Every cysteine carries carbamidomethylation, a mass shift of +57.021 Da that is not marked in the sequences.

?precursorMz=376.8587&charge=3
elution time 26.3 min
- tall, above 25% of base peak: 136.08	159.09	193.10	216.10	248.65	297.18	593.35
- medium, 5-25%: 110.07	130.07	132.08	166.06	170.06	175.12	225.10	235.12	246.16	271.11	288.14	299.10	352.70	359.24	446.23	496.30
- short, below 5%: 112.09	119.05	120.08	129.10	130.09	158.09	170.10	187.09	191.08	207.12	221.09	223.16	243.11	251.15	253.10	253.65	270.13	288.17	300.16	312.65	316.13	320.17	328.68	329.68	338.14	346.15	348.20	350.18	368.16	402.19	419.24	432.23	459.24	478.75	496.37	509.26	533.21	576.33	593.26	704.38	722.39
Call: GYWEPHLAR
Chance of being right: 0.99
Modifications: none
Molecular formula: C53H73N15O13
Error: +2.7 ppm
Source protein: ferroxidase (f5, A0A1S3NXF1)
Protein's organism: Salmo salar
Neutral mass: 1127.554 Da
Residues the ladder does not order: G1-Y2
Peaks accounted for: y(1)+ = 175.12; y(2)+ = 246.16; y(3)+ = 359.24; y(4)+ = 496.30; y(4)++ = 248.65; y(5)+ = 593.35; y(5)++ = 297.18; y(6)+ = 722.39; b(2)+ = 221.09; y(1)-NH3+ = 158.09; y(5)-NH3+ = 576.33; y(6)-H2O+ = 704.38; y(6)-H2O++ = 352.70; y(7)-NH3++ = 446.23; a(2)+ = 193.10; int(PH-CO) = 207.12; int(HL-CO) = 223.16; int(PH) = 235.12; int(HL) = 251.15; int(WE-CO) = 288.14; int(WE) = 316.13; int(PHL) = 348.20; int(PHLA) = 419.24; imm H = 110.07; imm R-NH3 = 112.09; imm Y = 136.08; imm W = 159.09

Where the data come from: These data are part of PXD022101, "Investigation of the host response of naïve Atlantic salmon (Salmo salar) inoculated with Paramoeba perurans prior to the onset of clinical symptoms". The origin of the sample is Salmo salar. Sample details: material: blood serum. Digestion: trypsin. Precursors were fragmented using HCD; instrument: Q Exactive.